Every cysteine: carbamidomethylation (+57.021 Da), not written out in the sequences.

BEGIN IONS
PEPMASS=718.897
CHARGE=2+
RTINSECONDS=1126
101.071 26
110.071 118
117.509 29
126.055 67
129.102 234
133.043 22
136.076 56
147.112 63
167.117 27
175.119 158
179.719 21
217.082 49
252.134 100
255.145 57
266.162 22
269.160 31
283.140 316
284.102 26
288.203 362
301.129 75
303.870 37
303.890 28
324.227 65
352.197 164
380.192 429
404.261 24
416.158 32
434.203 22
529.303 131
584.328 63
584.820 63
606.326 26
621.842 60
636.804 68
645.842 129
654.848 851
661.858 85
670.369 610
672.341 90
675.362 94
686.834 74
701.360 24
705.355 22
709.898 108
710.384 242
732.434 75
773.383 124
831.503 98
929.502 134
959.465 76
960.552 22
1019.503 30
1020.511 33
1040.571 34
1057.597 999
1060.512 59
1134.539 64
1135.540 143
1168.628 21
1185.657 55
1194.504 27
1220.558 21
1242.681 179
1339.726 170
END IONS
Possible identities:
1. PPGQPEVTNITRK (confidence 99%)
Modified residues: none | Chemical formula: C62H105N19O20 | Monoisotopic mass: 1435.7783 Da | Share of listed intensity explained: 57% | Backbone bonds with an ion: 9 of 12 | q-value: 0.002 | Taxon: Homo sapiens | Termini: one end was not made by the enzyme | Order not fixed by the main ion series: T8-I10, T11-R12
Fragment assignments:
| m/z | ion |
|---|---|
| 1057.60 | y9 |
| 670.37 | y12^2+ |
| 380.19 | b4 |
| 283.14 | int(PGQ) |
| 710.38 | p-NH3^2+ |
| 129.10 | y1-H2O |
| 1242.68 | y11 |
| 1339.73 | y12 |
| 352.20 | a4 |
| 529.30 | y9^2+ |
| 645.84 | b12^2+ |
| 252.13 | b3 |
| 831.50 | y7 |
| 661.86 | y12-NH3^2+ |
| 732.43 | y6 |
| 147.11 | y1 |
| 584.82 | y10-NH3^2+ |
| 584.33 | y10-H2O^2+ |
| 621.84 | y11^2+ |
| 1185.66 | y10 |
| 1040.57 | y9-NH3 |
| 167.12 | a2 |
| 101.07 | imm. Q |
| 404.26 | y3 |
| 960.55 | y8 |
| 705.36 | b7 |
| 1168.63 | y10-NH3 |

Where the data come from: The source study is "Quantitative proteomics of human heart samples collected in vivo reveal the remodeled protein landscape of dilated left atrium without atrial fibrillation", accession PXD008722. The sample comes from Homo sapiens. Sample details: material: right atrium biopsy; clinical group: mitral valve regurgitation; fraction: 6. The protease used was trypsin. Acquisition: HCD on Q Exactive.